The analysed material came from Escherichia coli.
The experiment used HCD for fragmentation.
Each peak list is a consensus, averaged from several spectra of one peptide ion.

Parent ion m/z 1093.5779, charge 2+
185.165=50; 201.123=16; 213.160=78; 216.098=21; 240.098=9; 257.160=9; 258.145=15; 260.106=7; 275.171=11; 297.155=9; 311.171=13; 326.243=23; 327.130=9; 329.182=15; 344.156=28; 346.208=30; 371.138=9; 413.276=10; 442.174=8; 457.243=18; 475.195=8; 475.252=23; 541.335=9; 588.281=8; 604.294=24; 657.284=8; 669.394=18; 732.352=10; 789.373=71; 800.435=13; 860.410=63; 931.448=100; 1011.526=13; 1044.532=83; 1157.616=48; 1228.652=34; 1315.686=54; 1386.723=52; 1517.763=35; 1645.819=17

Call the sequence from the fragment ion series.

The precursor's neutral mass is 2185.141 Da, given m/z 1093.5779 and charge 2+.

We read the y series from the C-terminus, starting from water plus a proton (19.018):
y2 275.171: +256.153 = a gap that fits K + Q (order open)
y3 346.208: +71.037 = A
y4 475.252: +129.044 = E
y5 604.294: +129.042 = E
y6 732.352: +128.058 = Q
y7 789.373: +57.021 = G
y8 860.410: +71.037 = A
y9 931.448: +71.038 = A
y10 1044.532: +113.084 = L/I
y11 1157.616: +113.084 = L/I
y12 1228.652: +71.036 = A
y13 1315.686: +87.034 = S
y14 1386.723: +71.037 = A
y15 1517.763: +131.040 = M
y16 1645.819: +128.056 = Q
From the final y ion to the whole peptide (MH+): 540.33 = a gap, left open

Series: b; read from: N-terminus; start: a proton (1.007):
b2 213.160: +212.153 = a gap that fits L/I + V (order open)
b3 326.243: +113.083 = L/I
b4 413.276: +87.033 = S
b5 541.335: +128.059 = Q
b6 669.394: +128.059 = Q
b7 800.435: +131.041 = M

So far the sequence reads [212.153 Da]LSQQMASALLAAGQEEA[256.153 Da], with masses in place of the unread parts. L is written for L/I.

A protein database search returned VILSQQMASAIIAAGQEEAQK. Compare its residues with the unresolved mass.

212.153: VI, 212.152 by calculation
256.153: QK, 256.154 by calculation
The whole peptide comes to 2185.141 Da, against 2185.141 measured.

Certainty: 0.99
Identified fragments:
  185.165 a2
  201.123 internal LS
  213.160 b2
  216.098 internal SQ
  257.160 y2-H2O
  258.145 y2-NH3
  260.106 internal QM
  275.171 y2
  326.243 b3
  329.182 y3-NH3
  344.156 internal SQQ
  346.208 y3
  413.276 b4
  457.243 y4-H2O
  475.195 internal SQQM
  475.252 y4
  541.335 b5
  604.294 y5
  669.394 b6
  732.352 y6
  789.373 y7
  800.435 b7
  860.410 y8
  931.448 y9
  1011.526 b10-H2O
  1044.532 y10
  1157.616 y11
  1228.652 y12
  1315.686 y13
  1386.723 y14
  1517.763 y15
  1645.819 y16